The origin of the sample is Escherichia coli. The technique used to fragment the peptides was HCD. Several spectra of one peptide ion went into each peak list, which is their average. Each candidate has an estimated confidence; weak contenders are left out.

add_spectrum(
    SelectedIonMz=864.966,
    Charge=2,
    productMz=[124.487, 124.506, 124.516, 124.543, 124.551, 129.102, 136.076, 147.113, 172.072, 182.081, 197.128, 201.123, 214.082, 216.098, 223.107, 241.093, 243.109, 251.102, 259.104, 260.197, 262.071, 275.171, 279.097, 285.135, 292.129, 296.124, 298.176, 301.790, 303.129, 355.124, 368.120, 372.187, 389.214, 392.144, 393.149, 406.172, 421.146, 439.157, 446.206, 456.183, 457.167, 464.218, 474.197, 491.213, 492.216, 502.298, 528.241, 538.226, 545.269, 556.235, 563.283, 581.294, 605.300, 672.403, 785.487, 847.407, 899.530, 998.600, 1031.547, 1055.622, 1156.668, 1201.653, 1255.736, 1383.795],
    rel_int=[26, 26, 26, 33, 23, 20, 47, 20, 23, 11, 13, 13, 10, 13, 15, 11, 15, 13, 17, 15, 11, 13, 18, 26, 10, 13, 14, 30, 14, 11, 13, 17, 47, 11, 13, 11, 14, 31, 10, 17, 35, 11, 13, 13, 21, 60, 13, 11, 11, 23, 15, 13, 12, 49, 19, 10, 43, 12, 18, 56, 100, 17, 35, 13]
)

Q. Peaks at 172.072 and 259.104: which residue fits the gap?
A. Here the gap is 87.032, a match for serine (S) with its residue mass of 87.032.

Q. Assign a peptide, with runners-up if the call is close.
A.
1. GNSSGAVTGVNLGILNQK	99%

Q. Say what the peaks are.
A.
y11: 1156.668
y4: 502.298
y10: 1055.622
y6: 672.403
y3: 389.214
y8: 899.530
b6-17: 457.167
y12: 1255.736
b2: 172.072
b7-17: 556.235
y1-18: 129.102
y1: 147.113
y7: 785.487
y3-17: 372.187
b3: 259.104
b6-18: 456.183
int(NQ): 243.109
int(SSGA): 303.129
b6: 474.197
y14: 1383.795
int(SGA): 216.098
int(VT): 201.123
y2: 275.171
y9: 998.600
b3-18: 241.093
a6: 446.206

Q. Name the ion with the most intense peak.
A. m/z: 1156.668 | Ion: y11 | Description: the last 11 residues (TGVNLGILNQK), charge 1+